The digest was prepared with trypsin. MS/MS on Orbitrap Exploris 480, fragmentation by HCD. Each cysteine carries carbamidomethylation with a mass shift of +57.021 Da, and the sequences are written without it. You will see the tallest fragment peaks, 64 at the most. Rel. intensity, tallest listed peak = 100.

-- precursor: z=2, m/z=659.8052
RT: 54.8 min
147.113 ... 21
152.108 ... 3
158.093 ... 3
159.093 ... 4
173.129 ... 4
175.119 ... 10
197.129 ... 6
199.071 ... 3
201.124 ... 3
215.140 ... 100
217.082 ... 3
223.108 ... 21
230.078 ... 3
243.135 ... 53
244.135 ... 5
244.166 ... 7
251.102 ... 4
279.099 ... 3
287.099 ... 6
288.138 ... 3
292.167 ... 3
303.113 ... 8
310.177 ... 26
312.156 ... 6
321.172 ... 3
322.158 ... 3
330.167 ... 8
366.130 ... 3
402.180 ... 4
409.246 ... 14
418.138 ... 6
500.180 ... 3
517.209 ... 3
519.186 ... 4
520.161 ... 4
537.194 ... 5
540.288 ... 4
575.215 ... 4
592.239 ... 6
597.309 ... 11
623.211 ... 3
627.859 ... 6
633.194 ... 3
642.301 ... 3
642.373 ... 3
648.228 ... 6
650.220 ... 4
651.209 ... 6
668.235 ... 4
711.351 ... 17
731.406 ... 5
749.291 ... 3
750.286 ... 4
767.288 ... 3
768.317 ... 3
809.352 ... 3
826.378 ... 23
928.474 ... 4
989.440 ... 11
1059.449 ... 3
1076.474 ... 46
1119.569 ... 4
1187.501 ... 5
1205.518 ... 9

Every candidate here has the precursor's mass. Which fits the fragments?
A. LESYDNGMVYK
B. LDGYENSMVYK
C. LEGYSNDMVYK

Candidate A. Number of matched b and y ions: 12 for A, 5 for B and 7 for C.

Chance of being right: 0.99
Peak identities:
| m/z | ion |
|---|---|
| 215.140 | a(2) |
| 243.135 | b(2) |
| 1076.474 | y(9) |
| 310.177 | y(2) |
| 826.378 | y(7) |
| 147.113 | y(1) |
| 223.108 | internal SY-CO |
| 711.351 | y(6) |
| 409.246 | y(3) |
| 989.440 | y(8) |
| 597.309 | y(5) |
| 1205.518 | y(10) |
| 330.167 | b(3) |
| 303.113 | internal NGM |
| 312.156 | b(3)-H2O |
| 418.138 | internal DNGM |
| 287.099 | internal DNG |
| 1187.501 | y(10)-H2O |
| 540.288 | y(4) |
| 251.102 | internal SY |
| 402.180 | internal NGMV |
| 1059.449 | y(9)-NH3 |
| 230.078 | internal DN |
| 292.167 | y(2)-H2O |
| 809.352 | y(7)-NH3 |
| 199.071 | internal ES-H2O |
| 217.082 | internal ES |
| 366.130 | internal SYD |
| 279.099 | internal YD |
| 288.138 | internal GMV |